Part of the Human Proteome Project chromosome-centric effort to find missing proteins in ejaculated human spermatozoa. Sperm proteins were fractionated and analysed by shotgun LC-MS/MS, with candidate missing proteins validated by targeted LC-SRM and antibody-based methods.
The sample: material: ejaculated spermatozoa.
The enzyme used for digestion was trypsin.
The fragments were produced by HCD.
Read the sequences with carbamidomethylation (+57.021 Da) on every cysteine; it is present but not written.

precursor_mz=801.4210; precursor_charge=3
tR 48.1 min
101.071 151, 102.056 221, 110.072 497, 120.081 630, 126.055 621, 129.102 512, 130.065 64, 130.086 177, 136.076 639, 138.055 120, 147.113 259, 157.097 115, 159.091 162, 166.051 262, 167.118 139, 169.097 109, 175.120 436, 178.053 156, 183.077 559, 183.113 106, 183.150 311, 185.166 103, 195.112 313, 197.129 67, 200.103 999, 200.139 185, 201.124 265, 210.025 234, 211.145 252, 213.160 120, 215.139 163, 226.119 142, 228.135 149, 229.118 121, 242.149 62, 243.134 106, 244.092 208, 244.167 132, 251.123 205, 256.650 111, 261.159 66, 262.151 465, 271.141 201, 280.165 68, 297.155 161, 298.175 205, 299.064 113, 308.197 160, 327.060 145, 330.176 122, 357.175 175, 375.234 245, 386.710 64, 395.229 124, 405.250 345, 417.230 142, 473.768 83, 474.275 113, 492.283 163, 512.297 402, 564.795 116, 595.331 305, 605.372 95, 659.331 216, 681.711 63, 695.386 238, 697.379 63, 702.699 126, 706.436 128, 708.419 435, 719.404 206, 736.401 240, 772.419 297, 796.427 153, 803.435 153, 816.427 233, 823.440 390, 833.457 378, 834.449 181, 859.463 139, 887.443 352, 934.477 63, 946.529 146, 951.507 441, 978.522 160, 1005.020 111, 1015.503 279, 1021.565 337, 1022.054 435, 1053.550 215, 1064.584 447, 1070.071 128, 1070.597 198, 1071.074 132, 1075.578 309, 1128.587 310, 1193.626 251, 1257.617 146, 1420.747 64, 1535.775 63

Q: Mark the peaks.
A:
y1 +R	175.12
y2 +S	262.15
y3 +I	375.23
y4 +H	512.30
y4²⁺	256.65
y5 +M[Oxidation]	659.33
y6 +L	772.42
y6²⁺	386.71
y7 +D	887.44
y8 +Q	1015.50
y9 +L	1128.59
y9²⁺	564.80
y10 +E	1257.62
y17²⁺	1005.02
y18²⁺ +P	1053.55
b2 +AQ	200.10
b3 +P	297.16
b19²⁺	1071.07
y5-CH4SO	595.33
y6-CH4SO	708.42
y7-CH4SO	823.44
y8-CH4SO	951.51
y9-CH4SO	1064.58
y10-CH4SO	1193.63
y12-CH4SO	1420.75
b2-NH3	183.08
internal PIS-H2O	280.17
internal PIS	298.18
internal PPI	308.20
internal NLE	357.18
internal PPIS	395.23
internal PPPI	405.25
internal PPPIS	492.28
Q immonium	101.07
E immonium	102.06
H immonium	110.07

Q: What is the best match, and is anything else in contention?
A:
- AQPPPISLNNLELQDLM[Oxidation]HISR [99%]

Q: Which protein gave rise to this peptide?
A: 85/88 kDa calcium-independent phospholipase A2 (PLA2G6, O60733), residues 439 to 459.

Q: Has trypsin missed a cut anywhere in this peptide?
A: There are none.

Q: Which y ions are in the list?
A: y1, y2, y3, y4, y5, y6, y7, y8, y9, y10, y17 and y18.

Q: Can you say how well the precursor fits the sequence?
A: Referenced to the computed m/z of 801.4214, the error is -0.5 ppm.